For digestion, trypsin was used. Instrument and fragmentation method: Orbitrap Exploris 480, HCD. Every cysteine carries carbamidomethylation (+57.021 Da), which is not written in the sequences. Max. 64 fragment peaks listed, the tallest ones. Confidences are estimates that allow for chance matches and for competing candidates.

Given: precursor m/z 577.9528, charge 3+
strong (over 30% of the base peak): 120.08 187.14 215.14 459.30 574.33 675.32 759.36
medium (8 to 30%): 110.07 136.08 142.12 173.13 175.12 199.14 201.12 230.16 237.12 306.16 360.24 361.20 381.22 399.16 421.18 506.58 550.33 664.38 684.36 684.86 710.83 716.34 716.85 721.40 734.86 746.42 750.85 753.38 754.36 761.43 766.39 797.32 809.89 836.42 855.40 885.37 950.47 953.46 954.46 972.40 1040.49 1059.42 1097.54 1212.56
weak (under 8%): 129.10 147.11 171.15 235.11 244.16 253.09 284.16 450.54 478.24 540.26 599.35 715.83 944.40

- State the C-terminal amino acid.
  Residue: arginine (R).

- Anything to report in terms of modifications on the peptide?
  No modifications to list.

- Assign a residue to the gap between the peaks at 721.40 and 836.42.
  The separation is 115.02, consistent with aspartate (D) at residue mass 115.03.

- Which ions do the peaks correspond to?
  175.12 (y1) | 360.24 (y3) | 459.30 (y4) | 230.16 (y4^2) | 574.33 (y5) | 721.40 (y6) | 836.42 (y7) | 950.47 (y8) | 1097.54 (y9) | 1212.56 (y10) | 675.32 (y11^2) | 710.83 (y12^2) | 759.36 (y13^2) | 506.58 (y13^3) | 809.89 (y14^2) | 540.26 (y14^3) | 215.14 (b2) | 750.85 (y13-NH3^2) | 187.14 (a2) | 253.09 (internal HD) | 306.16 (internal PAH) | 421.18 (internal PAHD) | 110.07 (imm H) | 120.08 (imm F)

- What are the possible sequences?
  1. ITPAHDFNDFDVGKR (near certain, 99%)
Looks chimeric with: TYYRDDASPNYIVR/3 at m/z 578.28, with 550.33 (y4) | 664.38 (y5) | 761.43 (y6) | 885.37 (b7) | 972.40 (b8)